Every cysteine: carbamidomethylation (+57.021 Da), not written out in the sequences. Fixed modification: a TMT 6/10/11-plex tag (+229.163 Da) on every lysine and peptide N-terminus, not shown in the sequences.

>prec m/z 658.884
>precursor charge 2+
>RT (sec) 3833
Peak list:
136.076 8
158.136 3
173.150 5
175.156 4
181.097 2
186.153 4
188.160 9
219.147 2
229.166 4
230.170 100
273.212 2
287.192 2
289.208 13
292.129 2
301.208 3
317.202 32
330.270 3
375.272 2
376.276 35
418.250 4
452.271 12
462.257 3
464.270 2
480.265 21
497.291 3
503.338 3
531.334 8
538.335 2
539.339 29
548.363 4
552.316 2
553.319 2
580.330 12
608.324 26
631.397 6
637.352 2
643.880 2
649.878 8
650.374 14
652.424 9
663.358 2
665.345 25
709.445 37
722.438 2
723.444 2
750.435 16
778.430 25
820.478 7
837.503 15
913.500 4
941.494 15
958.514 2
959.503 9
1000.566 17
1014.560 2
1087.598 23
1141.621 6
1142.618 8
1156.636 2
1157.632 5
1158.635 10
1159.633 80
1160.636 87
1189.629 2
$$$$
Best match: SYQGLYK (99%)
Elemental formula: C56[13C]8H99N11[15N]2O16; Calculated mass: 1315.7542 Da; Bond coverage: 6 of 6; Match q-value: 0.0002; Observed mass: 1315.753 Da
Fragment matches:
* 136.076 = Imm-Y
* 230.170 = cleaved tag
* 289.208 = a1
* 292.129 = int YQ
* 317.202 = b1
* 376.276 = y1
* 452.271 = a2
* 462.257 = b2-H2O
* 480.265 = b2
* 539.339 = y2
* 580.330 = a3
* 608.324 = b3
* 637.352 = a4
* 649.878 = parent-H2O++
* 650.374 = parent-NH3++
* 652.424 = y3
* 665.345 = b4
* 709.445 = y4
* 750.435 = a5
* 778.430 = b5
* 820.478 = y5-NH3
* 837.503 = y5
* 913.500 = a6
* 941.494 = b6
* 1000.566 = y6

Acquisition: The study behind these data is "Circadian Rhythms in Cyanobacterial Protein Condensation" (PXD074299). Derived from Synechococcus elongatus PCC 7942 = FACHB-805. Conditions of this sample: strain: PCC 7942; time: dusk; extract: insoluble pellet fraction. Protein digestion was performed with trypsin. Fragmentation was carried out by HCD, with Orbitrap Fusion Lumos as the instrument.